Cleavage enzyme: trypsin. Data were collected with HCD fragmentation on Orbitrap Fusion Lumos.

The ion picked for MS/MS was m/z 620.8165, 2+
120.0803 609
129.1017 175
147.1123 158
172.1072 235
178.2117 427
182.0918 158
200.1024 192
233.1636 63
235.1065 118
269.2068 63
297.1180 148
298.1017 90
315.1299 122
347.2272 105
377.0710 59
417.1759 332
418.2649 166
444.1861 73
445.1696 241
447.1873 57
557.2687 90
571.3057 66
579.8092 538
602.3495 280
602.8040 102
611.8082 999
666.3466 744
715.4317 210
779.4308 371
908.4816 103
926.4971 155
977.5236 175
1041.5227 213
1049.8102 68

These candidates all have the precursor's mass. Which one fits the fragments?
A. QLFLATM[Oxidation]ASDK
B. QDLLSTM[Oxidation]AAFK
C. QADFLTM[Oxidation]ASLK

C (QADFLTM[Oxidation]ASLK).

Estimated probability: 0.99
Assigned peaks: F immonium 120.0803 | y1-H2O 129.1017 | y1 147.1123 | a2 172.1072 | b2-H2O 182.0918 | b2 200.1024 | b3-H2O 297.1180 | b3-NH3 298.1017 | b3 315.1299 | y3 347.2272 | y4 418.2649 | b4-H2O 444.1861 | b4-NH3 445.1696 | b5-H2O 557.2687 | y6-CH4SO 602.3495 | prec-H2O++ 611.8082 | y6 666.3466 | y7-CH4SO 715.4317 | y7 779.4308 | y8-H2O 908.4816 | y8 926.4971 | y9-CH4SO 977.5236 | y9 1041.5227